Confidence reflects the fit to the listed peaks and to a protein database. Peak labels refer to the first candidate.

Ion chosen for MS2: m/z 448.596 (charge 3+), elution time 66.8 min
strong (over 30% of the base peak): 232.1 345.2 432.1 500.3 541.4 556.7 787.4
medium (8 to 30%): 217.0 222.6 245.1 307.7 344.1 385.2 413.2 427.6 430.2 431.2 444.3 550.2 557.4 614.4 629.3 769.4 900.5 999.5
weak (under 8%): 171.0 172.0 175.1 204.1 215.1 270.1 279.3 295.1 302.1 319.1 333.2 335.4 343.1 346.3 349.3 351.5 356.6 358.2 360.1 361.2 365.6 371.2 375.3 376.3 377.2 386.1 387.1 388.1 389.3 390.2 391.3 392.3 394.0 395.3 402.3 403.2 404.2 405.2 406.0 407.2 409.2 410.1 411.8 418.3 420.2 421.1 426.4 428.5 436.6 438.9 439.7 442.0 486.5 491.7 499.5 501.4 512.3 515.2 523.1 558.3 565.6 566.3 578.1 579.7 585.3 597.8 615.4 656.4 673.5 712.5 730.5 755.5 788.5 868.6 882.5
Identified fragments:
175.1	y1 +R
232.1	y2 +G
345.2	y3 +L
444.3	y4 +V
557.4	y5 +L
614.4	y6 +G
307.7	y6^2+
358.2	y7^2+ +T
550.2	y11^2+
245.1	b2 +ML
344.1	b3 +V
629.3	b6 +VDA
787.4	b8 +TG
900.5	b9 +L
999.5	b10 +V
500.3	b10^2+
556.7	b11^2+ +L
541.4	y11-H2O^2+
217.0	a2
222.6	y4^2+ or b4^2+
769.4	b8-H2O or y8-NH3
615.4	y6 iso1
788.5	b8 iso1
Best hit: MLVVDATGLVLGR, probability 0.99
Chemical formula: C59H106N16O17S
Calculated monoisotopic mass: 1342.7643 Da
Intensity explained: 56%
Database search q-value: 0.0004
Precursor neutral mass: 1342.766 Da
Residues whose order the peaks leave open: M1-L2, V4-A6

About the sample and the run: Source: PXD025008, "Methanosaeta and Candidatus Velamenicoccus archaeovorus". Sample conditions: run type: fraction series; organism: Methanosaeta and Candidatus Velamenicoccus archaeovorus (enrichment culture); material: cells; medium: methanogenic medium with limonene as carbon source; fraction: gel slice 10. Peptides were generated by digestion with trypsin. Which instrument and fragmentation? LTQ Orbitrap Velos and CID. Fragment masses are of low resolution, good to about 0.5 m/z.